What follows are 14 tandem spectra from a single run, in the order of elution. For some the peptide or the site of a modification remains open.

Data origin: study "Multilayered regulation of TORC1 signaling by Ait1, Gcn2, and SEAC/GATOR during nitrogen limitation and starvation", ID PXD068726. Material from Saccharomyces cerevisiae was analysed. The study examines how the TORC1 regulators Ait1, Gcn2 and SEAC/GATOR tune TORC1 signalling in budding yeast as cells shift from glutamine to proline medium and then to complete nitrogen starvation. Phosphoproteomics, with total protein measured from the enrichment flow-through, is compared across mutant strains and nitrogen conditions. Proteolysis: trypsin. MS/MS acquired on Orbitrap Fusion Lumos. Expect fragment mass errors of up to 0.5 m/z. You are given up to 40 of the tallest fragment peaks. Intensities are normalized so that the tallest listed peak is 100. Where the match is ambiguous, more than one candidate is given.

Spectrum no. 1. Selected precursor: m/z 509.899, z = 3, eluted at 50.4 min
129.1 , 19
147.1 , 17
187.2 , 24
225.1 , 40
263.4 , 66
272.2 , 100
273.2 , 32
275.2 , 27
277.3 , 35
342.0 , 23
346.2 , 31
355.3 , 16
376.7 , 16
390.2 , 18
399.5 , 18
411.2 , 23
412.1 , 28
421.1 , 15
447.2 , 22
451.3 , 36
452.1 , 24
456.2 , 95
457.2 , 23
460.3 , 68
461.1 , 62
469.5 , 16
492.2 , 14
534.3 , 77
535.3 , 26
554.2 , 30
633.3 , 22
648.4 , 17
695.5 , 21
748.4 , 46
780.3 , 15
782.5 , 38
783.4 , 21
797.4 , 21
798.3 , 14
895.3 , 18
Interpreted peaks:
| m/z | ion |
|---|---|
| 147.1 | y1 |
| 275.2 | y3 |
| 346.2 | y4 |
| 447.2 | y5 |
| 534.3 | y6 |
| 633.3 | y7 |
| 748.4 | y8 |
| 554.2 | b4 |
| 780.3 | b6 |
| 895.3 | b7 |
| 129.1 | y1-18 |
| 456.2 | b4-98 |
| 277.3 | b5-98(2+) |
| 797.4 | b7-98 |
| 492.2 | b9-98(2+) |
| 457.2 | b4-98 13C |
| 535.3 | y6 13C |
| 798.3 | b7-98 13C |
Match: T(ph)RDTPEDVSTAGAK - high, 85%; TRDT(ph)PEDVSTAGAK - very low, 15%
The site of the modification is ambiguous.

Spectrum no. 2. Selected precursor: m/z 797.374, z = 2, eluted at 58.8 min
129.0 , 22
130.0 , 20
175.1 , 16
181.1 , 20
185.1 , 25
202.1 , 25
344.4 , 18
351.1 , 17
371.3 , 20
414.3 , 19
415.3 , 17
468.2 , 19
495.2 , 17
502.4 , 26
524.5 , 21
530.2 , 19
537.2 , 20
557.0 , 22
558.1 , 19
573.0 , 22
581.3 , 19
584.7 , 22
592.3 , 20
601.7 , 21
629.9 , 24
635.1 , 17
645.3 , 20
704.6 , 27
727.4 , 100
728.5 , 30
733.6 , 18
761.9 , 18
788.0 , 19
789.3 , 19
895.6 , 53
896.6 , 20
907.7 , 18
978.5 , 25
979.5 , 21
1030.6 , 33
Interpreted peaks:
| m/z | ion |
|---|---|
| 502.4 | y4 |
| 727.4 | y6 |
| 895.6 | y8 |
| 733.6 | y13(2+) |
| 129.0 | y1-18 |
| 371.3 | y3-17 |
| 978.5 | y9-98 |
| 414.3 | b4-17 |
| 202.1 | a2 |
| 728.5 | y6 13C |
| 896.6 | y8 13C |
Match: QTSNST(ph)PAPQNQIK - low, 50%; QTSNS(ph)TPAPQNQIK - very low, 20%; QT(ph)SNSTPAPQNQIK - very low, 10%; QTS(ph)NSTPAPQNQIK - very low, 5%
The site of the modification is ambiguous.

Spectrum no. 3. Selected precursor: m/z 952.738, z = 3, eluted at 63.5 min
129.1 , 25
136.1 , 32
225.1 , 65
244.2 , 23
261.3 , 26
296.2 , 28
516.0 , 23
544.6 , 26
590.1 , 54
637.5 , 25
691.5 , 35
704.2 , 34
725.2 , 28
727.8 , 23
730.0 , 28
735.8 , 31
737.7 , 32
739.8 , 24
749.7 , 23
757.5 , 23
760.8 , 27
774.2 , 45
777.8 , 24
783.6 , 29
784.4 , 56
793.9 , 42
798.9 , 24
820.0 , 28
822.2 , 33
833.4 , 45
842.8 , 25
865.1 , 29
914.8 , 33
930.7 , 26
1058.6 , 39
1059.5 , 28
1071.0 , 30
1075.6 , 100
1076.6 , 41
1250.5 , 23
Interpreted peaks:
| m/z | ion |
|---|---|
| 261.3 | y2 |
| 590.1 | y6 |
| 691.5 | y7 |
| 865.1 | y9 |
| 1075.6 | y11 |
| 730.0 | y21(3+) |
| 225.1 | b2 |
| 129.1 | y1-18 |
| 244.2 | y2-17 |
| 774.2 | b7-98 |
| 735.8 | b13-98(2+) |
| 842.8 | b15-98(2+) |
| 784.4 | y22(3+) or b13(2+) |
| 1250.5 | y23-17(2+) or y23-18(2+) |
| 136.1 | Y immonium |
| 1076.6 | y11 13C |
Match: HSDS(ph)YSDNETNHTNVPISSTGGTNNK - low, 40%; HSDSYS(ph)DNETNHTNVPISSTGGTNNK - very low, 25%; HSDSYSDNETNHT(ph)NVPISSTGGTNNK - very low, 15%; another sequence or form - very low, 20%
The site of the modification is ambiguous.

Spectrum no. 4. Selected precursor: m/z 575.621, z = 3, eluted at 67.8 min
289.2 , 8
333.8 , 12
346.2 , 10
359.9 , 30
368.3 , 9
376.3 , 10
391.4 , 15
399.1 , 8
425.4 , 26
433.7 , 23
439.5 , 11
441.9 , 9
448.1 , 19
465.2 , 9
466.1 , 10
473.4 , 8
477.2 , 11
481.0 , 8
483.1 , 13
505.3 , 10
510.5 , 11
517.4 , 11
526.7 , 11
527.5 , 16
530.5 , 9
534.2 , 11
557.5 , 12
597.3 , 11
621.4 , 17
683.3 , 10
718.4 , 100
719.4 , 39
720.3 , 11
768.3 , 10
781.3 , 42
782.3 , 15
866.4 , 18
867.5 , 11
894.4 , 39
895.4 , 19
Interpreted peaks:
| m/z | ion |
|---|---|
| 289.2 | y3 |
| 346.2 | y4 |
| 534.2 | y6 |
| 621.4 | y7 |
| 718.4 | y8 |
| 359.9 | y8(2+) |
| 781.3 | b8 |
| 391.4 | b8(2+) |
| 894.4 | b9 |
| 448.1 | b9(2+) |
| 683.3 | b8-98 |
| 719.4 | y8 13C |
| 782.3 | b8 13C |
| 895.4 | b9 13C |
Match: GGRTAS(ph)GNIIPSSTGAAK - low, 50%; GGRT(ph)ASGNIIPSSTGAAK - very low, 35%
The site of the modification is ambiguous.

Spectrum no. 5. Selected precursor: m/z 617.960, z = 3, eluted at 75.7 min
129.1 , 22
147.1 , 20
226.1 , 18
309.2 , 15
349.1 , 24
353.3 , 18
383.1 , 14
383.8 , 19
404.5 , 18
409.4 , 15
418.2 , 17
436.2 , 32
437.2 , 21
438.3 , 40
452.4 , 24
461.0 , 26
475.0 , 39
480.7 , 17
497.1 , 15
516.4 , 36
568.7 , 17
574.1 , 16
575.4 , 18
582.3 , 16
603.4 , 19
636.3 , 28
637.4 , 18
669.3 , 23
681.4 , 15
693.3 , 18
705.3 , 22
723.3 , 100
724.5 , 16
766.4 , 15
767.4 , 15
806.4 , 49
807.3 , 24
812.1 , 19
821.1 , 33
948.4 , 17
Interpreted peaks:
| m/z | ion |
|---|---|
| 147.1 | y1 |
| 349.1 | y3 |
| 436.2 | y4 |
| 636.3 | y6 |
| 948.4 | y9 |
| 475.0 | y9(2+) |
| 129.1 | y1-18 |
| 418.2 | y4-18 |
| 821.1 | y17-98(2+) |
| 806.4 | b9-98 |
| 452.4 | b10-98(2+) |
| 603.4 | b13-98(2+) |
| 582.3 | a7 |
| 516.4 | b11-98(2+) or y10-98(2+) |
| 705.3 | b8-18 or y7-18 |
| 723.3 | y7 or b8 |
| 807.3 | b9-98 13C |
Match: IGGTHSGLT(ph)PQSSISSDK - very low, 35%; IGGTHS(ph)GLTPQSSISSDK - very low, 35%; IGGT(ph)HSGLTPQSSISSDK - very low, 25%
The site of the modification is ambiguous.

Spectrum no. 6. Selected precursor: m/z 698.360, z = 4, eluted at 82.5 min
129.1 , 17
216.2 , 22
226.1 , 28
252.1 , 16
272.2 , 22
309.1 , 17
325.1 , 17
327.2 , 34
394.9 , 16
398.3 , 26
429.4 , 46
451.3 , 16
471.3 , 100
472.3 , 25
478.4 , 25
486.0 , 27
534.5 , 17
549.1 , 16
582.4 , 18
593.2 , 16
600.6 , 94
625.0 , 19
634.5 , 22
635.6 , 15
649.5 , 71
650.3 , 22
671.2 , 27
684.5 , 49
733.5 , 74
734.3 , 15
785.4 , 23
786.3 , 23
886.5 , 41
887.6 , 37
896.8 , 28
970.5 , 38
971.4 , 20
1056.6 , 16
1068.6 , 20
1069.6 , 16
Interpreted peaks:
| m/z | ion |
|---|---|
| 471.3 | y4 |
| 600.6 | y5 |
| 671.2 | y6 |
| 785.4 | y7 |
| 886.5 | y8 |
| 1056.6 | y10 |
| 549.1 | b4 |
| 478.4 | b8(2+) |
| 1068.6 | b9 |
| 733.5 | b13(2+) |
| 896.8 | b17(2+) |
| 129.1 | y1-18 |
| 582.4 | y5-18 |
| 451.3 | b4-98 |
| 226.1 | b4-98(2+) |
| 325.1 | b6-98(2+) |
| 429.4 | b8-98(2+) |
| 970.5 | b9-98 |
| 486.0 | b9-98(2+) |
| 534.5 | b10-98(2+) |
| 684.5 | b13-98(2+) |
| 472.3 | y4 13C |
| 971.4 | b9-98 13C |
| 1069.6 | b9 13C |
Match: S(ph)PRQPTHAIPTQAPATGITNAEPQVK - very high, 98%

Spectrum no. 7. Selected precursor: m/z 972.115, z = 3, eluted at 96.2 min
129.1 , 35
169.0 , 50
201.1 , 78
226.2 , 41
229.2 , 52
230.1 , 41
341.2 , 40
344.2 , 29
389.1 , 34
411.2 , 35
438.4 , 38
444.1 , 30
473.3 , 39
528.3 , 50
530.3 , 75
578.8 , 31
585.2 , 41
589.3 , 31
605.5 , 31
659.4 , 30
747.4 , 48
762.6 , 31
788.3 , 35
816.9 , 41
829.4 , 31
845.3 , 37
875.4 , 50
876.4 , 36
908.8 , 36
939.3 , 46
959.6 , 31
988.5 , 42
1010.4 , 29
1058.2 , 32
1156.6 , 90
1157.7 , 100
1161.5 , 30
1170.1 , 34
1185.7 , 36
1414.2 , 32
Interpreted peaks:
| m/z | ion |
|---|---|
| 473.3 | y4 |
| 530.3 | y5 |
| 659.4 | y6 |
| 875.4 | y8 |
| 438.4 | y8(2+) |
| 988.5 | y9 |
| 1156.6 | y11 |
| 578.8 | y11(2+) |
| 229.2 | b2 |
| 344.2 | b3 |
| 1161.5 | b11 |
| 129.1 | y1-18 |
| 201.1 | a2 |
Match: VEDSTEAATEKLSSET(ph)PALESEGPQTK - very low, 25%; VEDSTEAATEKLS(ph)SETPALESEGPQTK - very low, 25%; VEDSTEAATEKLSS(ph)ETPALESEGPQTK - very low, 20%; VEDSTEAAT(ph)EKLSSETPALESEGPQTK - very low, 5%; another sequence or form - very low, 25%
The site of the modification is ambiguous.

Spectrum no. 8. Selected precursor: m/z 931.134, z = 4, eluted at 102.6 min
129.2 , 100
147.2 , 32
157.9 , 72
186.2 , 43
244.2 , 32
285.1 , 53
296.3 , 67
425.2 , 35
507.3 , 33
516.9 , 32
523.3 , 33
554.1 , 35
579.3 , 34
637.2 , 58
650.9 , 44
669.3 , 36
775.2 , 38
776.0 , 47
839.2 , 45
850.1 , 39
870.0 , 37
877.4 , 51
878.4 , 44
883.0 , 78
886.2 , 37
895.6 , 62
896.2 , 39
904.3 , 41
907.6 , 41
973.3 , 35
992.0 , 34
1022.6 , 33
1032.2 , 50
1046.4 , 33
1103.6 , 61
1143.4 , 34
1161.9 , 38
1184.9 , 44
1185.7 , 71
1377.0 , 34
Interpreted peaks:
| m/z | ion |
|---|---|
| 776.0 | y6 |
| 904.3 | y7 |
| 1032.2 | y8 |
| 895.6 | y15(2+) |
| 1184.9 | y20(2+) |
Match: (ac)-S(ph)S(ph)DEEDFNDIYGDDKPTTTEEVKKEEEQNK - moderate, 80%; another sequence or form - very low, 20%

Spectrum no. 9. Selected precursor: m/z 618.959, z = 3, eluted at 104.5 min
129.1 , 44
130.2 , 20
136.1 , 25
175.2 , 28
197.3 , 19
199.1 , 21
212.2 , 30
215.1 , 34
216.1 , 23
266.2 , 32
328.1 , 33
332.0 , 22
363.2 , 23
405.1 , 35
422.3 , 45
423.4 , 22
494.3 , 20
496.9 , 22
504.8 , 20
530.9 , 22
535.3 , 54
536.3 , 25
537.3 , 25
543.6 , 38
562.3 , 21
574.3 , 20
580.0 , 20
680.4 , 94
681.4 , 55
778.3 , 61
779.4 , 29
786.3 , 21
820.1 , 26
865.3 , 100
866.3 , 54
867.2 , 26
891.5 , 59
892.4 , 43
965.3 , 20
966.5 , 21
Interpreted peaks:
| m/z | ion |
|---|---|
| 175.2 | y1 |
| 422.3 | y3 |
| 535.3 | y4 |
| 778.3 | y5 |
| 865.3 | y6 |
| 680.4 | b6 |
| 891.5 | b8 |
| 536.3 | y4 13C |
| 779.4 | y5 13C |
| 866.3 | y6 13C |
| 892.4 | b8 13C |
Match: (pyro)-QLKPTEPNVSY(ph)IC(cam)SR - high, 90%; (pyro)-QLKPTEPNVS(ph)YIC(cam)SR - very low, 10%
The site of the modification is ambiguous.

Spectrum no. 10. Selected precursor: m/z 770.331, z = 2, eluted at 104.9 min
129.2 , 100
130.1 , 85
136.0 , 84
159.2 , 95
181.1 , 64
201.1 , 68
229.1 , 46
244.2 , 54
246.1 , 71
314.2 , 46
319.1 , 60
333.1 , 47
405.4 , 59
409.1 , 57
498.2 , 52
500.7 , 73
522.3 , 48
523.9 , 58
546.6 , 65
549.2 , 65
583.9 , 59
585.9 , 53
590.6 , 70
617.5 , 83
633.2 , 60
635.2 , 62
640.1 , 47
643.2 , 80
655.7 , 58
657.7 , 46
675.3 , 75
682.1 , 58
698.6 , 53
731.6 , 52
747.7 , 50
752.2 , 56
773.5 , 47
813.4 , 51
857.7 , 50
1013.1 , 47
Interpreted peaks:
| m/z | ion |
|---|---|
| 319.1 | y3 |
| 773.5 | y7 |
| 246.1 | b2 |
| 333.1 | b3 |
| 675.3 | y7-98 |
| 229.1 | b2-17 |
| 549.2 | b5-18 |
Match: MNSSFLSSSS(ph)IGDK - very low, 35%; MNSSFLSSS(ph)SIGDK - very low, 25%; MNSSFLSS(ph)SSIGDK - very low, 20%; another sequence or form - very low, 20%
The site of the modification is ambiguous.

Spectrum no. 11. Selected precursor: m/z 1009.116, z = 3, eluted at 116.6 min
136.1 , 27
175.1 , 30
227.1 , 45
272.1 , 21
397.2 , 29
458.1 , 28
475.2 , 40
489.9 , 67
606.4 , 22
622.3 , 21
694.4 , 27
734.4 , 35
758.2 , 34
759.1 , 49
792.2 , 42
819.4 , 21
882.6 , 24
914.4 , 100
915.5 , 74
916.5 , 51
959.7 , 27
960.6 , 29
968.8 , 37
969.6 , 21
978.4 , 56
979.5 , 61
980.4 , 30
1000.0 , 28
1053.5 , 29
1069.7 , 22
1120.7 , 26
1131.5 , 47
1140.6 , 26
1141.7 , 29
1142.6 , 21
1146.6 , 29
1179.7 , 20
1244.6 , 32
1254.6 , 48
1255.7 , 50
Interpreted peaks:
| m/z | ion |
|---|---|
| 175.1 | y1 |
| 475.2 | y4 |
| 819.4 | y7 |
| 1053.5 | y9 |
| 1140.6 | y10 |
| 1254.6 | y11 |
| 792.2 | b7 |
| 1131.5 | b10 |
| 1244.6 | b11 |
| 272.1 | y2-17 |
| 458.1 | y4-17 |
| 882.6 | y16-18(2+) |
| 694.4 | b7-98 |
| 1146.6 | b11-98 |
| 622.3 | b12-98(2+) |
Match: AASHS(ph)EEPLELPESTINSSFNDDSVNR - low, 45%; AAS(ph)HSEEPLELPESTINSSFNDDSVNR - low, 40%
The site of the modification is ambiguous.

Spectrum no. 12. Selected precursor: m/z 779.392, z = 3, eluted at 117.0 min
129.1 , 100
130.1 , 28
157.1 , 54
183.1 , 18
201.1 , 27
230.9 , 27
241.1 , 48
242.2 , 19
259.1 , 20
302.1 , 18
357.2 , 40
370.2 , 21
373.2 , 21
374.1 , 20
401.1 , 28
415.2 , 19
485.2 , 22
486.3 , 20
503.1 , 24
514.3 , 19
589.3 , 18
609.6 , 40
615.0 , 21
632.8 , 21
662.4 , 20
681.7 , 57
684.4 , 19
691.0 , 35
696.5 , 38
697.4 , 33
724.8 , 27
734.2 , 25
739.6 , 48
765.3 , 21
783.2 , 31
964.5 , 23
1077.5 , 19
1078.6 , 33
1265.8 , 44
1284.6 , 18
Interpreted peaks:
| m/z | ion |
|---|---|
| 357.2 | y3 |
| 696.5 | y6 |
| 964.5 | y8 |
| 1077.5 | y9 |
| 589.3 | y10(2+) |
| 662.4 | y11(2+) |
| 691.0 | y12(2+) |
| 739.6 | y13(2+) |
| 783.2 | y14(2+) |
| 684.4 | y18(3+) |
| 157.1 | b2 |
| 415.2 | b4 |
| 765.3 | y7-98 |
| 734.2 | y14-98(2+) |
| 129.1 | a2 or y1-18 |
Match: GVEEEDISPGFVLTS(ph)PKNPIK - high, 90%; GVEEEDISPGFVLT(ph)SPKNPIK - very low, 10%
The site of the modification is ambiguous.

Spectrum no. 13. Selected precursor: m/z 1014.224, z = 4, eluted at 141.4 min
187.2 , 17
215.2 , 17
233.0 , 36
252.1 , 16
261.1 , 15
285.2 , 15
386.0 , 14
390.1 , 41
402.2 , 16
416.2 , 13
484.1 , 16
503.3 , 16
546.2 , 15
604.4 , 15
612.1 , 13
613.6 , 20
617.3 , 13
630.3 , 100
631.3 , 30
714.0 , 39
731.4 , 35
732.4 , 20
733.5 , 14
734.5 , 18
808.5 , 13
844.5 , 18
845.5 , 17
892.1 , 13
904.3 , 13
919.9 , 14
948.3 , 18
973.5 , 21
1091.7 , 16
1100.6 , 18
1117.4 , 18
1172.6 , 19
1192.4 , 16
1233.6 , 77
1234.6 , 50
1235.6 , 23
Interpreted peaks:
| m/z | ion |
|---|---|
| 630.3 | y5 |
| 731.4 | y6 |
| 844.5 | y7 |
| 973.5 | y8 |
| 1233.6 | y10 |
| 617.3 | y10(2+) |
| 215.2 | b2 |
| 187.2 | a2 |
| 631.3 | y5 13C |
| 732.4 | y6 13C |
| 1234.6 | y10 13C |
Match: ITSGSEDKEST(ph)PATFITGGDAFNSVDIPYELTPEEQK - very low, 20%; ITSGSEDKES(ph)TPATFITGGDAFNSVDIPYELTPEEQK - very low, 10%; ITSGSEDKESTPATFITGGDAFNS(ph)VDIPYELTPEEQK - very low, 10%; ITSGSEDKESTPAT(ph)FITGGDAFNSVDIPYELTPEEQK - very low, 5%; another sequence or form - low, 55%
The site of the modification is ambiguous.

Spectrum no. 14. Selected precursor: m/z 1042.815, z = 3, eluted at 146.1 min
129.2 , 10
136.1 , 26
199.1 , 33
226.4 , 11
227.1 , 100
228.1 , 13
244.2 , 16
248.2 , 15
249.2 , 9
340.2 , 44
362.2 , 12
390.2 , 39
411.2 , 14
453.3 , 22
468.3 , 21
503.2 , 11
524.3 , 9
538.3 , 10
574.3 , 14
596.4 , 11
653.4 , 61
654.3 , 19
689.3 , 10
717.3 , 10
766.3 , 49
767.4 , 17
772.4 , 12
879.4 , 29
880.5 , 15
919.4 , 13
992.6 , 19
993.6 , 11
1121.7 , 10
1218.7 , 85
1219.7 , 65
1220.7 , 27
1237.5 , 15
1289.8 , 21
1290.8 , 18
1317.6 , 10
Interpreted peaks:
| m/z | ion |
|---|---|
| 248.2 | y2 |
| 411.2 | y3 |
| 468.3 | y4 |
| 596.4 | y5 |
| 653.4 | y6 |
| 766.3 | y7 |
| 879.4 | y8 |
| 992.6 | y9 |
| 1121.7 | y10 |
| 1218.7 | y11 |
| 1289.8 | y12 |
| 574.3 | b5 |
| 689.3 | b6 |
| 129.2 | y1-18 |
| 1317.6 | b11-18 |
| 772.4 | b7-18 or b13-18(2+) |
| 919.4 | b15(2+) or b8-18 |
| 1237.5 | b11-98 or b21(2+) |
| 136.1 | Y immonium |
| 654.3 | y6 13C |
| 767.4 | y7 13C |
| 880.5 | y8 13C |
| 993.6 | y9 13C |
| 1290.8 | y12 13C |
Match: DNDKTDTFC(cam)GT(ph)PEYLAPEILLGQGYTK - moderate, 65%; DNDKTDT(ph)FC(cam)GTPEYLAPEILLGQGYTK - very low, 25%; DNDKTDTFC(cam)GTPEY(ph)LAPEILLGQGYTK - very low, 5%
The site of the modification is ambiguous.